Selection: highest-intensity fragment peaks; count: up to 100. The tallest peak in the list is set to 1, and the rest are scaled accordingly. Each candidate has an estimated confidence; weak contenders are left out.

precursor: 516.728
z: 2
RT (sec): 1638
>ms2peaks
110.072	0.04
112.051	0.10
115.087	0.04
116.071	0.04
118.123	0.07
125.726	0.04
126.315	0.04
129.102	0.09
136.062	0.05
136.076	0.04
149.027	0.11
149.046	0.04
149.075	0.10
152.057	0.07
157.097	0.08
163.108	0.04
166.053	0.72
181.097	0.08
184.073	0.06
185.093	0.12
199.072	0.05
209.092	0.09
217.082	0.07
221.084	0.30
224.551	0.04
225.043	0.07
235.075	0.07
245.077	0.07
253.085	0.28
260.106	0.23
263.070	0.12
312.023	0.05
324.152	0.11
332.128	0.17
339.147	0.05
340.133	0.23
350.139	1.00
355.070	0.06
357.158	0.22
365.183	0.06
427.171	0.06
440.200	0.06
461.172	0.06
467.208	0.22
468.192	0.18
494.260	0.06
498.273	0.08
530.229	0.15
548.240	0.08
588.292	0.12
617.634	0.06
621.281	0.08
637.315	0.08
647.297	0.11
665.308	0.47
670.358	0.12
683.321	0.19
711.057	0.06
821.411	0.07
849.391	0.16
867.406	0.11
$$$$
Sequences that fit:
1. QPMQPTPSM[+15.9949] (0.99)
Matched intensity: 61%
Bonds covered: 5 of 8
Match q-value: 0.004
Protein's organism: Homo sapiens
Observed mass: 1031.441 Da
Order not fixed by the main ion series: Q1-M3, P5-T6
Identified fragments: 166.053 -> y1, 253.085 -> y2, 350.139 -> y3, 548.240 -> y5, 357.158 -> b3, 683.321 -> b6, 867.406 -> b8, 235.075 -> y2-H2O, 332.128 -> y3-H2O, 530.229 -> y5-H2O, 209.092 -> b2-NH3, 339.147 -> b3-H2O, 340.133 -> b3-NH3, 467.208 -> b4-H2O, 468.192 -> b4-NH3, 665.308 -> b6-H2O, 849.391 -> b8-H2O, 157.097 -> PS-CO internal, 185.093 -> PS internal, 260.106 -> MQ internal

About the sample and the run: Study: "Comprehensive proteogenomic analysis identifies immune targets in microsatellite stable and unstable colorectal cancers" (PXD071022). organism=Homo sapiens. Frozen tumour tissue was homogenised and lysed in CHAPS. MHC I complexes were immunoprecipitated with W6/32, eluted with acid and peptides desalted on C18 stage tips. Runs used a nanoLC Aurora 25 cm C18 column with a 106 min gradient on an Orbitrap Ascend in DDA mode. The peptides were measured without protease digestion. Instrument | Orbitrap Ascend.